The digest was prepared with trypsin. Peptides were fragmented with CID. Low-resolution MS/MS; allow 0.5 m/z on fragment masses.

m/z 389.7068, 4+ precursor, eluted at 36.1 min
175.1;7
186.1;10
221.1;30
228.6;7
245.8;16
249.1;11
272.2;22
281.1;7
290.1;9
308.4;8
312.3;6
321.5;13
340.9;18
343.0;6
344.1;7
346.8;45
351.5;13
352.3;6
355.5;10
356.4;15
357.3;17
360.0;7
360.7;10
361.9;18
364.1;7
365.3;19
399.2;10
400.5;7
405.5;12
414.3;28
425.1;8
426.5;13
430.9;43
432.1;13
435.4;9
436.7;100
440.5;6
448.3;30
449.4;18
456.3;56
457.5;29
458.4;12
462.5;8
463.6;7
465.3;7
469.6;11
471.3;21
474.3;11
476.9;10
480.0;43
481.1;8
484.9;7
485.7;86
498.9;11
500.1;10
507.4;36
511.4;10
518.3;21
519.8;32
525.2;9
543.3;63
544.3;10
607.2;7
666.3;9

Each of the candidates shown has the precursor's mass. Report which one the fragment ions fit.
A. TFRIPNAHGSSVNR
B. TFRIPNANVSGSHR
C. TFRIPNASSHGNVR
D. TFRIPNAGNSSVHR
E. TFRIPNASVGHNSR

TFRIPNANVSGSHR, labeled B. For the b and y ions, the match counts are 15 for A, 22 for B, 13 for C, 14 for D and 14 for E.

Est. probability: 99%
Identified fragments: 175.1 -> y1; 221.1 -> a2; 228.6 -> y4++; 249.1 -> b2; 308.4 -> b5++; 312.3 -> y2; 346.8 -> y10+++; 365.3 -> b6++; 399.2 -> y3; 414.3 -> y8++; 436.7 -> y12+++; 456.3 -> y4; 471.3 -> y9++; 485.7 -> y13+++; 507.4 -> b9++; 518.3 -> b4; 519.8 -> y10++; 525.2 -> y5-H2O; 543.3 -> y5; 544.3 -> y5 M+1